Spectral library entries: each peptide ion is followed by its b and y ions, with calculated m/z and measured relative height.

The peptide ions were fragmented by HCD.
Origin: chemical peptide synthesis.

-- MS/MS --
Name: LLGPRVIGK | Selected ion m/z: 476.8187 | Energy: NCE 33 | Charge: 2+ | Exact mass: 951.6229
147.113 | 10 y1+
204.134 | 15 y2+
227.175 | 11 b2+
284.197 | 2 b3+
317.218 | 3 y3+
335.224 | 2 y6++
363.735 | 13 y7++
420.277 | 19 y8++
537.351 | 3 b5+
636.419 | 9 b6+
669.441 | 10 y6+
726.462 | 100 y7+
749.503 | 11 b7+
806.525 | 10 b8+
839.546 | 28 y8+

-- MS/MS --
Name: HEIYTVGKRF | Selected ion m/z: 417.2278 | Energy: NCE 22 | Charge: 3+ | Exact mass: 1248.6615
166.086 | 2 y1+
225.645 | 1 y3++
254.156 | 19 y4++
267.109 | 15 b2+
303.690 | 20 y5++
322.187 | 2 y2+
322.656 | 9 b5++
354.214 | 9 y6++
380.193 | 18 b3+
435.745 | 6 y7++
450.282 | 9 y3+
492.287 | 15 y8++
507.304 | 100 y4+
543.256 | 26 b4+
556.809 | 26 y9++
606.372 | 23 y5+
644.304 | 30 b5+
707.420 | 7 y6+
743.372 | 1 b6+
870.483 | 2 y7+

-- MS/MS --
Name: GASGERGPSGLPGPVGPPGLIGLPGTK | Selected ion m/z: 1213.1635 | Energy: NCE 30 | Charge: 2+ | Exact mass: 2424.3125
248.160 | 4 y2+
305.182 | 3 y3+
402.235 | 100 y4+
515.319 | 5 y5+
558.263 | 4 b6+
572.340 | 21 y6+
615.284 | 2 b7+
685.424 | 8 y7+
688.849 | 1 b16++
737.376 | 1 b17++
798.508 | 1 y8+
799.369 | 3 b9+
814.413 | 2 b19++
856.391 | 3 b10+
870.955 | 4 b20++
927.497 | 3 b21++
956.008 | 6 b22++
969.475 | 39 b11+
1012.550 | 10 b23++
1049.635 | 9 y11+
1066.528 | 2 b12+
1106.657 | 10 y12+
1123.549 | 5 b13+
1149.134 | 2 y25++
1302.778 | 2 y14+
1319.670 | 12 b15+
1359.799 | 1 y15+
1376.692 | 11 b16+
1456.852 | 13 y16+
1740.903 | 1 b20+
1853.987 | 2 b21+

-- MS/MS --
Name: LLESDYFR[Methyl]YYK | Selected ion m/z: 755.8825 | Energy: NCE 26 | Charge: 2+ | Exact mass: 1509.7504
147.113 | 16 y1+
227.175 | 76 b2+
310.176 | 13 y2+
356.218 | 14 b3+
443.250 | 4 b4+
473.239 | 12 y3+
558.277 | 10 b5+
578.277 | 27 y8++
601.298 | 8 b9++
642.798 | 100 y9++
699.340 | 68 y10++
790.425 | 19 y5+
953.488 | 42 y6+
1038.526 | 9 b8+
1068.515 | 26 y7+
1155.547 | 66 y8+
1201.589 | 12 b9+
1284.589 | 96 y9+
1364.652 | 22 b10+
1397.674 | 4 y10+

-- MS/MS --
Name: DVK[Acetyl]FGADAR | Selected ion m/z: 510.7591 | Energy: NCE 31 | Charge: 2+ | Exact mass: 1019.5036
175.119 | 5 y1+
215.103 | 11 b2+
246.156 | 53 y2+
361.183 | 4 y3+
385.208 | 34 b3+
403.711 | 21 y7++
432.220 | 4 y4+
489.242 | 66 y5+
636.310 | 100 y6+
806.416 | 50 y7+

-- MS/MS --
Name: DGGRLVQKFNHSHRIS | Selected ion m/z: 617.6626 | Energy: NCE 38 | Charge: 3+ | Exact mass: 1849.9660
106.050 | 26 y1+
110.071 | 42 Imm-H
173.056 | 4 b2+
219.134 | 3 y2+
230.077 | 3 b3+
256.651 | 2 y4++
300.167 | 4 y5++
368.696 | 26 y6++
375.235 | 15 y3+
386.178 | 13 b4+
425.718 | 13 y7++
427.746 | 3 b8++
499.262 | 23 b5+
501.280 | 17 b9++
512.294 | 41 y4+
558.301 | 7 b10++
563.299 | 14 y9++
598.331 | 38 b6+
599.326 | 100 y5+
626.831 | 19 b11++
627.329 | 15 y10++
670.347 | 7 b12++
676.863 | 6 y11++
726.389 | 42 b7+
736.385 | 47 y6+
738.876 | 7 b13++
850.428 | 41 y7+
854.484 | 26 b8+
997.496 | 19 y8+
1001.553 | 7 b9+
1115.596 | 7 b10+
1125.591 | 4 y9+

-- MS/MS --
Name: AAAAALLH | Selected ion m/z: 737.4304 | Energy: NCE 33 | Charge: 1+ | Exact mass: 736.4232
143.081 | 3 b2+
156.077 | 86 y1+
214.119 | 25 b3+
269.161 | 65 y2+
285.156 | 52 b4+
356.193 | 100 b5+
382.245 | 19 y3+
453.282 | 13 y4+
469.277 | 94 b6+
524.319 | 7 y5+
582.361 | 19 b7+
595.356 | 7 y6+

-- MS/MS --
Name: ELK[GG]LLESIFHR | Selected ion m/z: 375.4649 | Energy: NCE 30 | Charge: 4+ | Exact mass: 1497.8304
156.593 | 3 y2++
175.119 | 33 y1+
230.127 | 14 y3++
243.134 | 15 b2+
286.669 | 5 y4++
312.178 | 39 y2+
330.185 | 16 y5++
394.706 | 10 y6++
451.248 | 9 y7++
459.246 | 100 y3+
485.272 | 8 b3+
572.330 | 19 y4+
659.362 | 70 y5+
788.405 | 35 y6+
901.489 | 5 y7+

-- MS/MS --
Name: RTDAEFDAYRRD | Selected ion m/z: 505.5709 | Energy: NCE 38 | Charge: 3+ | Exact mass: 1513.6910
258.156 | 2 b2+
290.146 | 4 y2+
305.159 | 2 y4++
340.677 | 100 y5++
373.183 | 24 b3+
398.191 | 3 y6++
444.220 | 18 b4+
471.725 | 19 y7++
536.246 | 1 y8++
571.765 | 21 y9++
573.263 | 38 b5+
613.283 | 3 b10++
629.278 | 7 y10++
679.802 | 11 y11++
720.331 | 5 b6+
835.358 | 24 b7+

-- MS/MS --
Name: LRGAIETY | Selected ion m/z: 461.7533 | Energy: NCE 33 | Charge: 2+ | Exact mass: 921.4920
182.081 | 100 y1+
270.192 | 4 b2+
283.129 | 27 y2+
327.214 | 1 b3+
398.251 | 15 b4+
511.335 | 35 b5+
640.378 | 79 b6+
741.425 | 25 b7+
809.415 | 1 y7+

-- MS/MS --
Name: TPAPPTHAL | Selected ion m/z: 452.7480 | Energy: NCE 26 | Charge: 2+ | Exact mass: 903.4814
132.102 | 6 y1+
199.108 | 31 b2+
203.139 | 5 y2+
270.145 | 30 b3+
318.179 | 38 y6++
340.198 | 5 y3+
351.682 | 14 b7++
353.698 | 5 y7++
367.198 | 3 b4+
387.201 | 9 b8++
402.224 | 43 y8++
538.298 | 20 y5+
635.351 | 100 y6+
702.357 | 4 b7+
706.388 | 32 y7+
803.441 | 6 y8+

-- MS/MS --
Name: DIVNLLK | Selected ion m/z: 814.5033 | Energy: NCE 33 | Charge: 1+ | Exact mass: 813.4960
147.113 | 14 y1+
229.118 | 66 b2+
260.197 | 24 y2+
328.187 | 48 b3+
373.281 | 26 y3+
442.230 | 100 b4+
487.324 | 44 y4+
555.314 | 83 b5+
586.392 | 17 y5+
668.398 | 7 b6+
699.476 | 6 y6+

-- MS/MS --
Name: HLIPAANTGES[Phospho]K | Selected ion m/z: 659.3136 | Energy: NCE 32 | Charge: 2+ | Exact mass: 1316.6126
147.113 | 11 y1+
251.150 | 100 b2+
314.111 | 2 y2+
364.234 | 58 b3+
786.303 | 3 y7+
954.393 | 35 y9+
1004.516 | 3 b10+
1067.477 | 11 y10+
1180.561 | 3 y11+